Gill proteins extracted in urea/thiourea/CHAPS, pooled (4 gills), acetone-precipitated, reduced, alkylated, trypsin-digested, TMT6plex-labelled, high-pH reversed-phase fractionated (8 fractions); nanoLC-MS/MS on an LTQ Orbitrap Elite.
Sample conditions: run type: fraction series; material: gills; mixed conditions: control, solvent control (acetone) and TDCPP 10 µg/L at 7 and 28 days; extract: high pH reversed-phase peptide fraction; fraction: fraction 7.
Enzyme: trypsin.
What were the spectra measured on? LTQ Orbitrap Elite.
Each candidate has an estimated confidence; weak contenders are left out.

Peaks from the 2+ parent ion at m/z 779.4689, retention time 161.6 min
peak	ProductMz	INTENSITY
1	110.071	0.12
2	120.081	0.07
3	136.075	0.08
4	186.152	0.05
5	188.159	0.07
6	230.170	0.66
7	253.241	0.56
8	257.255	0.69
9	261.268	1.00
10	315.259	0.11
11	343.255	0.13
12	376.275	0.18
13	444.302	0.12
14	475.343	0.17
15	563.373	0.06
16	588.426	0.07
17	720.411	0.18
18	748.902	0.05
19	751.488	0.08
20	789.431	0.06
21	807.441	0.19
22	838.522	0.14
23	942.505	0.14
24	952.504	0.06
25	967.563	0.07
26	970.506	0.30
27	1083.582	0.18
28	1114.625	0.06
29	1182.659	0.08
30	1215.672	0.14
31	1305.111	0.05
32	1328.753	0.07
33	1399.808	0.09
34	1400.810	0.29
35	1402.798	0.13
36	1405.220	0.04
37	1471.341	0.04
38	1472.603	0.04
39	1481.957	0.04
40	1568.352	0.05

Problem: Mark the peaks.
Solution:
* 376.275 = y1 +K(tmt)
* 475.343 = y2 +V
* 588.426 = y3 +I
* 751.488 = y4 +Y
* 838.522 = y5 +S
* 967.563 = y6 +E
* 1114.625 = y7 +F
* 1215.672 = y8 +T
* 343.255 = b1 +(tmt)-L
* 444.302 = b2 +T
* 720.411 = b4 +FE
* 807.441 = b5 +S
* 970.506 = b6 +Y
* 1083.582 = b7 +I
* 1182.659 = b8 +V
* 789.431 = b5-H2O
* 952.504 = b6-H2O
* 315.259 = a1
* 563.373 = a3
* 942.505 = a6
* 120.081 = imm. F
* 136.075 = imm. Y
* 230.170 = intact tag

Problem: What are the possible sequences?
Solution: (tmt)-LTFESYIVK(tmt) (0.99)

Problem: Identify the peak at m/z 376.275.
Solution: m/z 376.275 is y1: the last residue (K), charge 1+.